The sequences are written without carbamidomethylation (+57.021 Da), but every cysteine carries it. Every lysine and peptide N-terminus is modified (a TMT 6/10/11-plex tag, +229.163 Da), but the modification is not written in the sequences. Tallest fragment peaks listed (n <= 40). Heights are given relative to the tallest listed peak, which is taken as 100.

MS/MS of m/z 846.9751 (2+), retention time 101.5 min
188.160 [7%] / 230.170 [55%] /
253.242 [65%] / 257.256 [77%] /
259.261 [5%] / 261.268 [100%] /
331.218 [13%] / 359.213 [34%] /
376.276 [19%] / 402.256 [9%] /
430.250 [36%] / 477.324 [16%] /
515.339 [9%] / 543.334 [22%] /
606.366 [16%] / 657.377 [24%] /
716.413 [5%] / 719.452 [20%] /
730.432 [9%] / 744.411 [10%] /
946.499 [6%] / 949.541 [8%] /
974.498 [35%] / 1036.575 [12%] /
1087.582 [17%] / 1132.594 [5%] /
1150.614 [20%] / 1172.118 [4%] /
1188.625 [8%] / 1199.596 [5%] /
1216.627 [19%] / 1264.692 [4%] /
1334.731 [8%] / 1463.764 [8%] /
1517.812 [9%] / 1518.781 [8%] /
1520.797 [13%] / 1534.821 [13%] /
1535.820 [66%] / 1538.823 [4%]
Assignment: EALNSTELETK
Posterior probability: 99%
Theoretical neutral mass: 1691.9347 Da; Organism: Mytilus galloprovincialis
Peak assignments:
230.170,tag ion
430.250,b2
974.498,b7
359.213,b1
657.377,b4
543.334,b3
1150.614,y8
719.452,y4
1216.627,b9
376.276,y1
1087.582,b8
477.324,y2
606.366,y3
331.218,a1
1036.575,y7
744.411,b5
515.339,a3
402.256,a2
949.541,y6
1334.731,y10
1188.625,a9
946.499,a7
716.413,a5
1199.596,b9-NH3

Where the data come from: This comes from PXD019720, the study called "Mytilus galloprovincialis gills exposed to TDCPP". The analysed material came from Mytilus galloprovincialis. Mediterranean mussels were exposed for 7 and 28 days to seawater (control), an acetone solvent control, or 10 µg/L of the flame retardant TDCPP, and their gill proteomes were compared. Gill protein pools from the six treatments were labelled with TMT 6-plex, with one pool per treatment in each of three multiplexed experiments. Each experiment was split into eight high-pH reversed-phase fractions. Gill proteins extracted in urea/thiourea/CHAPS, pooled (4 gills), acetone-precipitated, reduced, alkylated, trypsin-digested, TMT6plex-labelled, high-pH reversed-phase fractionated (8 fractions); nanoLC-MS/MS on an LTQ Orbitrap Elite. Sample details: run type: fraction series; material: gills; mixed conditions: control, solvent control (acetone) and TDCPP 10 µg/L at 7 and 28 days; extract: high pH reversed-phase peptide fraction; fraction: fraction 2. Digestion enzyme: trypsin. What were the spectra measured on? LTQ Orbitrap Elite.